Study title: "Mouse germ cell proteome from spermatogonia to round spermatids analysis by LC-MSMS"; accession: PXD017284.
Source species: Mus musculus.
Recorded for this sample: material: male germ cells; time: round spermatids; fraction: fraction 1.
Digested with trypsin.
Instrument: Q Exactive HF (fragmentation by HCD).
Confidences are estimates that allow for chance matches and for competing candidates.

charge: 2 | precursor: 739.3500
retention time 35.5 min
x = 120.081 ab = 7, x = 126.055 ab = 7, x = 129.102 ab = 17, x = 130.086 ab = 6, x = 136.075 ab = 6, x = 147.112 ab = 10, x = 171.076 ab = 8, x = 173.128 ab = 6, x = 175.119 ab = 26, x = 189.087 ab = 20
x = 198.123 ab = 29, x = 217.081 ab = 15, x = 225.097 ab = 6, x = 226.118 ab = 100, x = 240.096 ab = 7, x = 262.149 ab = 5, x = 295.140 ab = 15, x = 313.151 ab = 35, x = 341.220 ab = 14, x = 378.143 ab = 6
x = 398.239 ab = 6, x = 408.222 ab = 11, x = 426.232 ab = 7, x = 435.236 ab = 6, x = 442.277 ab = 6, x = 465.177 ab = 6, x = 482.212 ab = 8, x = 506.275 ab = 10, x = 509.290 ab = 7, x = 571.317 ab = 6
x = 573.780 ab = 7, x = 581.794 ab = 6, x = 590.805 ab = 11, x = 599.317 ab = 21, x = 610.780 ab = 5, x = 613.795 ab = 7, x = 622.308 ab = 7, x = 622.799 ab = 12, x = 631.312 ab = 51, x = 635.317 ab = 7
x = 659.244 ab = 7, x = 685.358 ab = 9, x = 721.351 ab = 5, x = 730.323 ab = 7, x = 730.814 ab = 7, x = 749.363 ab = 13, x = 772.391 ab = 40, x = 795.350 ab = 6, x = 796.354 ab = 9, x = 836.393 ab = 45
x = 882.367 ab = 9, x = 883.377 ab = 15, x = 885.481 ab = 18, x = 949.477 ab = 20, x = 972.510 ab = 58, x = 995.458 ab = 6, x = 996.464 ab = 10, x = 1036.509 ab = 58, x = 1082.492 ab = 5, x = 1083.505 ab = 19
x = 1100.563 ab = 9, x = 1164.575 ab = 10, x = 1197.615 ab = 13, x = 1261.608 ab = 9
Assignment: SEPQSLSNEALM[Oxidation]R
Conf.: secure
Also possible: none in contention
Mods: oxidation on M12 | Theoretical neutral mass: 1476.6879 Da | Backbone bonds with an ion: 10 of 12 | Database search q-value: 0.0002 | From protein: Diablo IAP-binding mitochondrial protein (Diablo, Q9JIQ3) | Residues: 61-73 | Taxon: Mus musculus | Neutral mass: 1476.685 Da | Stretches of unproven order: S1-E2, L11-M12
Annotated peaks: 175.12 y1+ | 435.24 y3+ | 506.28 y4+ | 635.32 y5+ | 749.36 y6+ | 836.39 y7+ | 949.48 y8+ | 1036.51 y9+ | 1164.58 y10+ | 1261.61 y11+ | 631.31 y11++ | 217.08 b2+ | 442.28 y4-CH4SO+ | 571.32 y5-CH4SO+ | 685.36 y6-CH4SO+ | 772.39 y7-CH4SO+ | 885.48 y8-CH4SO+ | 972.51 y9-CH4SO+ | 1100.56 y10-CH4SO+ | 573.78 y10-H2O++ | 1197.62 y11-CH4SO+ | 599.32 y11-CH4SO++ | 622.31 y11-H2O++ | 622.80 y11-NH3++ | 189.09 a2+ | 295.14 internal-PQS-H2O | 313.15 internal-PQS | 426.23 internal-PQSL